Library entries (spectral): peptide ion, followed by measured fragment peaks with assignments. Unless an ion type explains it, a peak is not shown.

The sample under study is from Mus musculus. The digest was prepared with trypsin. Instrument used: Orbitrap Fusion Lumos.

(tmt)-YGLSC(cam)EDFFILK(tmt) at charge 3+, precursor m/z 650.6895
120.08 100 immonium F
133.04 5 immonium C(cam)
136.08 17 immonium Y
201.12 4 int. LS
230.17 54 cleaved tag
233.17 5 int. FI-CO
261.16 5 int. FI
376.28 64 y1
393.23 10 b1
405.11 6 int. C(cam)ED
450.26 13 b2
489.36 63 y2
535.35 6 a3
563.34 24 b3
602.44 26 y3
632.36 5 b4-H2O
749.51 7 y4
782.41 6 a5
810.41 7 b5
939.45 4 b6
1054.47 34 b7
1055.47 42 b7 iso1
1201.54 6 b8
Certainty: secure

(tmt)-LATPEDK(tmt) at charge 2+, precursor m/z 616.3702
230.17 100 cleaved tag
315.26 24 a1
342.13 2 int. PED
343.26 33 b1
376.28 47 y1
386.30 6 a2
414.29 32 b2
487.35 7 a3
491.30 11 y2
497.33 3 b3-H2O
515.34 23 b3
607.37 3 precursor-H2O++
620.35 3 y3
713.44 2 a5
717.40 42 y4
741.44 3 b5
818.45 12 y5
856.46 10 b6
871.47 2 y6-H2O
889.48 12 y6
Certainty: secure

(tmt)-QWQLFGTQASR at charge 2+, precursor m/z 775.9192
120.08 25 immonium F
158.09 9 y1-NH3
159.09 9 immonium W
175.12 20 y1
230.17 100 cleaved tag
330.23 17 a1
333.19 5 y3
358.23 28 b1
516.31 4 a2
619.32 5 y6
644.37 5 a3
672.37 19 b3
766.39 7 y7
785.45 12 b4
879.47 8 y8
932.52 4 b5
989.54 7 b6
1007.52 4 y9
1193.60 8 y10
Certainty: secure